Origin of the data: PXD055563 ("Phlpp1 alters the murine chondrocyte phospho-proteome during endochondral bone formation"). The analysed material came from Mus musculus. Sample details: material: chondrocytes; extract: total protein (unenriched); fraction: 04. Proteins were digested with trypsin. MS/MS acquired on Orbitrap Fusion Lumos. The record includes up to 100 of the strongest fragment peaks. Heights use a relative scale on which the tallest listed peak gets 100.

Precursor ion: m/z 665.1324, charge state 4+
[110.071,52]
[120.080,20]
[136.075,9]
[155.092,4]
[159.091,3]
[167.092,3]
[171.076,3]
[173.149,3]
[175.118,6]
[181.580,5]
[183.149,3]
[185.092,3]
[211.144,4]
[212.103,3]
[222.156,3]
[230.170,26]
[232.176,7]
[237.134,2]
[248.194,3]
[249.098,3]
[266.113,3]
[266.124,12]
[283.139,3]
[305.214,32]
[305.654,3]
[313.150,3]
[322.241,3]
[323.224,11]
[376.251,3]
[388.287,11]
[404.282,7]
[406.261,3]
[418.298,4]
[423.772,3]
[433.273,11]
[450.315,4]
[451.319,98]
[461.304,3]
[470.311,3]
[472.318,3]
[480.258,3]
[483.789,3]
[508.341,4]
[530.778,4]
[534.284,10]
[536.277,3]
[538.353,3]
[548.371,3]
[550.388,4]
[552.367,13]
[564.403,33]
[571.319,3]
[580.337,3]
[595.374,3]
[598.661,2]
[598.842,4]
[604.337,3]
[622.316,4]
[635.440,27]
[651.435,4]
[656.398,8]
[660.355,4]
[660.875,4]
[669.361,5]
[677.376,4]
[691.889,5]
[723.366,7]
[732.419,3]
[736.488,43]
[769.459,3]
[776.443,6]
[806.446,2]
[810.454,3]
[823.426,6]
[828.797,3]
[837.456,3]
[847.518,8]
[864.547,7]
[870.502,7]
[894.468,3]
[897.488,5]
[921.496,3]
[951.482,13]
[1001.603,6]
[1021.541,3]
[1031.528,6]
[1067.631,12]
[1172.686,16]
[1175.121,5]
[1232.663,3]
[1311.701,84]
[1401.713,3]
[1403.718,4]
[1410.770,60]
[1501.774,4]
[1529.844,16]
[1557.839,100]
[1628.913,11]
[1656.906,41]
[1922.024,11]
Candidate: (+304.21)-NDTK(+304.21)EDVFVHQTAIK(+304.21)
Confidence: 99%
Modified residues: a TMTpro tag on the N-terminus, a TMTpro tag on K4 and a TMTpro tag on K15
Theoretical neutral mass: 2656.5006 Da
Backbone bonds with an ion: 12 of 14
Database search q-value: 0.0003
Observed mass: 2656.500 Da
Assigned peaks: 110.07 imm H, 120.08 imm F, 237.13 int(VH), 266.12 int(HQ), 305.21 whole tag, 423.77 y(5)-H2O++, 451.32 y(1), 534.28 b(2), 564.40 y(2), 598.66 b(10)+++, 598.84 b(5)++, 635.44 y(3), 660.88 p-NH3++++, 677.38 int(K(+304.21)ED), 736.49 y(4), 776.44 int(K(+304.21)EDV), 847.52 y(5)-NH3, 864.55 y(5), 897.49 b(10)++, 1001.60 y(6), 1067.63 b(4), 1311.70 b(6), 1410.77 b(7), 1529.84 a(8), 1557.84 b(8), 1628.91 a(9), 1656.91 b(9), 1922.02 b(11)